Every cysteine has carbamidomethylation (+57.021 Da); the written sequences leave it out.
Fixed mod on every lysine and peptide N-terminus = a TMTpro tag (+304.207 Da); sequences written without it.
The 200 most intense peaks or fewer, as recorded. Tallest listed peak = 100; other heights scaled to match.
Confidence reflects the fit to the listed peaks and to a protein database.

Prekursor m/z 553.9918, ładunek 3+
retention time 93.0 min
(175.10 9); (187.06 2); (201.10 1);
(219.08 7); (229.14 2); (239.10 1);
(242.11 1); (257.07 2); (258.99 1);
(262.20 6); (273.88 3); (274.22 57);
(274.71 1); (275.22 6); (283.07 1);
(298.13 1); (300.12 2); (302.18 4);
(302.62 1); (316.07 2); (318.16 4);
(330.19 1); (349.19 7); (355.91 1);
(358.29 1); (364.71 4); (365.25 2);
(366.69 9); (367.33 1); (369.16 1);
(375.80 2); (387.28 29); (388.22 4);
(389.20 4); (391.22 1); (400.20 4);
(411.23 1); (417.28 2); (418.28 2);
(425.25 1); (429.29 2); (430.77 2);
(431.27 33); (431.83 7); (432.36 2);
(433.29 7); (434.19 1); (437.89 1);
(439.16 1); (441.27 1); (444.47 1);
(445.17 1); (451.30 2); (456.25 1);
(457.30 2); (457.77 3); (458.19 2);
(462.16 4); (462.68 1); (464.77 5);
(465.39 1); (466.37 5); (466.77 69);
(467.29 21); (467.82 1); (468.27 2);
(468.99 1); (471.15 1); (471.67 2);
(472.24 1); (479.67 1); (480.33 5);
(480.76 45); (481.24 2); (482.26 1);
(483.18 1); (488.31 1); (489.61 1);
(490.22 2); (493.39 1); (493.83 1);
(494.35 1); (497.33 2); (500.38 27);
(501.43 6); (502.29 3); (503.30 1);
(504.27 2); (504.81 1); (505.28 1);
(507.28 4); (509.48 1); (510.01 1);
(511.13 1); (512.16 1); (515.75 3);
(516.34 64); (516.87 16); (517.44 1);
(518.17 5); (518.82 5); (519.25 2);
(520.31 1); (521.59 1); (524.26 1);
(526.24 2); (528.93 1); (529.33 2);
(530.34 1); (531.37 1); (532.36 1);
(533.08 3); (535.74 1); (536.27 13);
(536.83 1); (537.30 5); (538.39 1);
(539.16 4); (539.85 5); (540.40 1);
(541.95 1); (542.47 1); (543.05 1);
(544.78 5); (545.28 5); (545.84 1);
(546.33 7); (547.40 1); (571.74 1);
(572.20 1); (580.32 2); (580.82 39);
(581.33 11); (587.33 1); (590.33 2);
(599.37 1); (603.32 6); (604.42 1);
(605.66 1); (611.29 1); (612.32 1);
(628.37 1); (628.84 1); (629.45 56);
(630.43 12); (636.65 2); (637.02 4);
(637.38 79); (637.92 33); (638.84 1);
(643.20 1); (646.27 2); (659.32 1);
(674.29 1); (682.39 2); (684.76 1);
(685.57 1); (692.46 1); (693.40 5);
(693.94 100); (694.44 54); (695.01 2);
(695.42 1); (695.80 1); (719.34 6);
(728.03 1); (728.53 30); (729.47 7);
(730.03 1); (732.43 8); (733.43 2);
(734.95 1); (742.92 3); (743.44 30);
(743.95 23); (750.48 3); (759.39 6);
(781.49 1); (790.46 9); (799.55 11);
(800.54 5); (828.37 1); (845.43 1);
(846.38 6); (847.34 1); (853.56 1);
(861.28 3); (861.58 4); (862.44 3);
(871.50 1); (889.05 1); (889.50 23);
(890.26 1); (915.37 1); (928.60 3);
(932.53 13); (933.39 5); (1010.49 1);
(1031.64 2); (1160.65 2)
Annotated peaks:
ion	m/z
y1+	175.10
y2+	274.22
y3+	387.28
y4+	500.38
y5+	629.45
y6+	728.53
y7+	799.55
y8+	928.60
y8++	464.77
b1+	433.29
b2+	546.33
b3+	603.32
b4+	732.43
b5+	861.58
b5++	431.27
b6+	932.53
b6++	466.77
b7+	1031.64
b7++	516.34
b8++	580.82
b9++	637.38
b10++	693.94
b11++	743.44
y3+ isotope	388.22
b1+ isotope	434.19
y4+ isotope	501.43
b2+ isotope	547.40
b3+ isotope	604.42
y5+ isotope	630.43
y6+ isotope	729.47
b4+ isotope	733.43
y7+ isotope	800.54
b6+ isotope	933.39
Suggested sequence: QLGEEAVELLVR - high, 99%
Modifications: only the fixed ones; Elemental formula: C67[13C]7H127N17[15N]2O23; Precursor mass error: +0.5 ppm; Cleavages seen: 11 of 11; From protein: Ribose operon repressor (KY5_5201c, A0A291QET3); Species: Streptomyces formicae; Neutral mass: 1658.954 Da; Order not fixed by the main ion series: none

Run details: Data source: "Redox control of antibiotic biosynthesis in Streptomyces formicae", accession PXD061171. Organism of origin: Streptomyces formicae. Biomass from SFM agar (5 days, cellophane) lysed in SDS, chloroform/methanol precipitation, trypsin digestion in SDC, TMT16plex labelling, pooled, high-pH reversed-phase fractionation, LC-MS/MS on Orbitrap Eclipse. The sample: material: whole-cell biomass; medium: SFM agar; time: 5 days growth. Protease: trypsin. Fragmentation: CID; instrument: Orbitrap Eclipse. The fragment scans are low resolution (about ±0.5 m/z).